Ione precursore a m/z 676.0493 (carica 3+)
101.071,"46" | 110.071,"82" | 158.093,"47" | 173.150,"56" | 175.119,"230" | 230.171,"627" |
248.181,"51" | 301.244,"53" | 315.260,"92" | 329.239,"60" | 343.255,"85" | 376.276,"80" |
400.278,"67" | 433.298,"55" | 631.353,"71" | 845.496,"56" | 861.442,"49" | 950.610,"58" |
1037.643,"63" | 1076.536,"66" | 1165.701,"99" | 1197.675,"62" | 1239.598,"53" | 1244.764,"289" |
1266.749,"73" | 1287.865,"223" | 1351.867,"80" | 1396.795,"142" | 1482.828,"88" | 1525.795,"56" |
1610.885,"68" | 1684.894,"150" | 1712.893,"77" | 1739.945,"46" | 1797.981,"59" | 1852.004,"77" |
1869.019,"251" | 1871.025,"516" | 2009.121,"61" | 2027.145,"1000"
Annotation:
- y1, 175.119
- y5, 631.353
- y7, 861.442
- y9, 1076.536
- y10, 1239.598
- b1, 343.255
- b4, 950.610
- b5, 1037.643
- b6, 1165.701
- b7, 1266.749
- b9, 1482.828
- b10, 1610.885
- y1-NH3, 158.093
- a1, 315.260
- Q immonium, 101.071
- intact tag, 230.171
Candidate: [+229.1629]-ISK[+229.1629]YSQTESQQIR
Est. probability: 0.99
PTMs: a TMT 6/10/11-plex tag on the N-terminus and a TMT 6/10/11-plex tag on K3
Mass error: +0.0 ppm
Matched intensity: 33%
Backbone bonds with an ion: 10 of 12
Protein match: Polyamine-transporting ATPase 13A3 (ATP13A3, Q9H7F0)
Organism: Homo sapiens
Precursor neutral mass: 2025.126 Da

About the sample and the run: The sample was obtained from Homo sapiens. Recorded for this sample: strain: iPSC line with NKX2-1 GFP and SFTPC tdTomato reporters; material: iPSC-derived alveolar epithelial type 2 cells; genotype: doxycycline-inducible KRAS G12D in AAVS1; extract: whole proteome; tmt mix: doxycycline vs vehicle. For digestion, trypsin was used. Acquisition instrument: Q Exactive HF-X. The software merged each recognised isotope cluster into one peak at charge 1.